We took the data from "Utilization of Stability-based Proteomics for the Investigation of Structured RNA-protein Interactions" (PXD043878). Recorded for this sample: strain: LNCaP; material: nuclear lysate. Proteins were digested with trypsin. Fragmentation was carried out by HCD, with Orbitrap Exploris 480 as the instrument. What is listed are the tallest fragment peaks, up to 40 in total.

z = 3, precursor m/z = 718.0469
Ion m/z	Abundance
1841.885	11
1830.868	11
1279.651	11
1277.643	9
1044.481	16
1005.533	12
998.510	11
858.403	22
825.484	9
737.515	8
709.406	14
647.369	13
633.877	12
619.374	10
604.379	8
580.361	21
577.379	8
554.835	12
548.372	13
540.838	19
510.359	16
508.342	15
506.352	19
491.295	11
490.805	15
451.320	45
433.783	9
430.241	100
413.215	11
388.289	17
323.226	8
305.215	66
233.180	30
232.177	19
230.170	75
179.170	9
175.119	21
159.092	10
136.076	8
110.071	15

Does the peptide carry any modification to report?
Yes, this peptide carries a TMTpro tag on the N-terminus, a TMTpro tag on K1, methylthio (MMTS) blocking on C6 and a TMTpro tag on K9.

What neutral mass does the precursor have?
Using (m/z − 1.00728) × 3, the mass is 2151.119 Da.

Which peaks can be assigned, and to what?
- y1 +K[+304.2071], 451.320
- y2 +E, 580.361
- y3 +E, 709.406
- y4 +C[+45.9877], 858.403
- y5 +W, 1044.481
- b1 +[+304.2071]-K[+304.2071], 737.515
- b2++ +E, 433.783
- b3++ +N, 490.805
- b4++ +Q, 554.835
- immonium W, 159.092
- whole tag, 305.215

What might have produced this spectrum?
[+304.2071]-K[+304.2071]ENQWC[+45.9877]EEK[+304.2071], probability 99%